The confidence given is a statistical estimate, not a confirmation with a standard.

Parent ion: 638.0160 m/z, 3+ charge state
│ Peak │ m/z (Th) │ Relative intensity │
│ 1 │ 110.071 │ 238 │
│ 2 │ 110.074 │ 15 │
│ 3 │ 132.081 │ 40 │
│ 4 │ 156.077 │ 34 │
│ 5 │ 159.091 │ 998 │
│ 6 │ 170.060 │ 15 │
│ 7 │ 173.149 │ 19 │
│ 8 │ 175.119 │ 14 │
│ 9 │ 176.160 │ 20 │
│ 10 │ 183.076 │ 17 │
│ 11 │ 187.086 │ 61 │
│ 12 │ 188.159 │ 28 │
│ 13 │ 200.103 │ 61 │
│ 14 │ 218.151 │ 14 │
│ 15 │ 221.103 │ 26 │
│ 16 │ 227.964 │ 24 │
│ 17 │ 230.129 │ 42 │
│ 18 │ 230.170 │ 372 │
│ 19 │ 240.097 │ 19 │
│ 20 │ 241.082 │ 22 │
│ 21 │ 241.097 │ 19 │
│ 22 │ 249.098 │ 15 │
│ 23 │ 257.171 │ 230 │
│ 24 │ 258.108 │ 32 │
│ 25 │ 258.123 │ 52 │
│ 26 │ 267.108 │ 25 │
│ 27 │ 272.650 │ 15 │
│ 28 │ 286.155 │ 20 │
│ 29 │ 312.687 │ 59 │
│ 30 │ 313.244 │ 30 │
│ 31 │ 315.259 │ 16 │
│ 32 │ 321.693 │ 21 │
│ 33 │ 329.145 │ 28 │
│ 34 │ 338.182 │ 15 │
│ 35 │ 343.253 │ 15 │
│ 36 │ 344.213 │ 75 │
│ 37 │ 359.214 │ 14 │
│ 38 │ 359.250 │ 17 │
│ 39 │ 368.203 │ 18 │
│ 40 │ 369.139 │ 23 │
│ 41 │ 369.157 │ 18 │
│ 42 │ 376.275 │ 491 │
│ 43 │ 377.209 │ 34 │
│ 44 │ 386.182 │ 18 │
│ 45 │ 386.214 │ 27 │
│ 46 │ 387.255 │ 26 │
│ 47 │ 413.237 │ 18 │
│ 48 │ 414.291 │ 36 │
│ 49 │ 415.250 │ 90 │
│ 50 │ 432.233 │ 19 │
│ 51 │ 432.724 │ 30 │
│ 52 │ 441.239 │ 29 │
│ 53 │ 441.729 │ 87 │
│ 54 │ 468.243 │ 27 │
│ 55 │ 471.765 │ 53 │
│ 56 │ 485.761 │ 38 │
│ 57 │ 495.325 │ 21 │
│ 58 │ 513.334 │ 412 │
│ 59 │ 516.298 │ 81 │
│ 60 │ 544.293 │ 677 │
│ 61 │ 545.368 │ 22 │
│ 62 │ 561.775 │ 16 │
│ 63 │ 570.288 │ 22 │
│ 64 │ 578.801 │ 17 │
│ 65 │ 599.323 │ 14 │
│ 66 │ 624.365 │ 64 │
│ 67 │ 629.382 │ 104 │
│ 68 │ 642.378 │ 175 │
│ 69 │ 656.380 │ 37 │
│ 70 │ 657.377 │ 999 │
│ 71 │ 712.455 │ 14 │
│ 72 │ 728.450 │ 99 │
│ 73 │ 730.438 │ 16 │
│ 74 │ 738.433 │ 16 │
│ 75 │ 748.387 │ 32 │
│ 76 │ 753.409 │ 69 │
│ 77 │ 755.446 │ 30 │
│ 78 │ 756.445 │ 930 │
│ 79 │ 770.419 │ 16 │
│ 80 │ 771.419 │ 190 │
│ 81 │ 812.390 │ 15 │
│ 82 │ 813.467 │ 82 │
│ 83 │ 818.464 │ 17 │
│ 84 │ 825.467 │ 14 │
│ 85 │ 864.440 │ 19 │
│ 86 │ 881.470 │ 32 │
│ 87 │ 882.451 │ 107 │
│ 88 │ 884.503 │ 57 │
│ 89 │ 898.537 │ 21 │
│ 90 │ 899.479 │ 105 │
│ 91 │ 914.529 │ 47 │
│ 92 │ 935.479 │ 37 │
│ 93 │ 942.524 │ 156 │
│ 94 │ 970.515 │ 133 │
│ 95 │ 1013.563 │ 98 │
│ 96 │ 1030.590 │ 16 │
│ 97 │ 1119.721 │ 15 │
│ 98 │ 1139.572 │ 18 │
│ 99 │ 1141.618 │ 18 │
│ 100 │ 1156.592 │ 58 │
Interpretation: (tmt)-NAELVWAQEEHK(tmt)
Reliability: 0.99
Formula: C80[13C]8H136N20[15N]2O25
Error: +0.3 ppm
Matched intensity: 87%
Bond coverage: 11 of 11
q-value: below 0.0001
Organism: Drosophila melanogaster
Observed mass: 1911.026 Da
Residues the ladder does not order: none
Labelled peaks: 376.28 [y1]; 513.33 [y2]; 257.17 [y2++]; 642.38 [y3]; 321.69 [y3++]; 771.42 [y4]; 386.21 [y4++]; 899.48 [y5]; 970.52 [y6]; 485.76 [y6++]; 1156.59 [y7]; 578.80 [y7++]; 344.21 [b1]; 415.25 [b2]; 544.29 [b3]; 657.38 [b4]; 756.45 [b5]; 942.52 [b6]; 1013.56 [b7]; 1141.62 [b8]; 359.25 [y1-NH3]; 495.33 [y2-H2O]; 624.37 [y3-H2O]; 312.69 [y3-H2O++]; 753.41 [y4-H2O]; 377.21 [y4-H2O++]; 881.47 [y5-H2O]; 882.45 [y5-NH3]; 441.24 [y5-H2O++]; 441.73 [y5-NH3++]; 1139.57 [y7-NH3]; 570.29 [y7-NH3++]; 738.43 [b5-H2O]; 387.26 [a2]; 516.30 [a3]; 629.38 [a4]; 728.45 [a5]; 914.53 [a6]; 200.10 [int AQ]; 230.13 [int WA-CO]; 240.10 [int QE-H2O]; 249.10 [int EH-H2O]; 258.11 [int QE]; 258.12 [int WA]; 267.11 [int EH]; 286.16 [int VW]; 329.15 [int AQE]; 386.18 [int WAQ]; 413.24 [int AELV]; 110.07 [imm. H]; 159.09 [imm. W]; 230.17 [whole tag]

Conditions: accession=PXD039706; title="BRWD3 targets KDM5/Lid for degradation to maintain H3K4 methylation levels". Biological source: Drosophila melanogaster. The sample was digested using trypsin. Fragmentation: HCD; instrument: Orbitrap Fusion.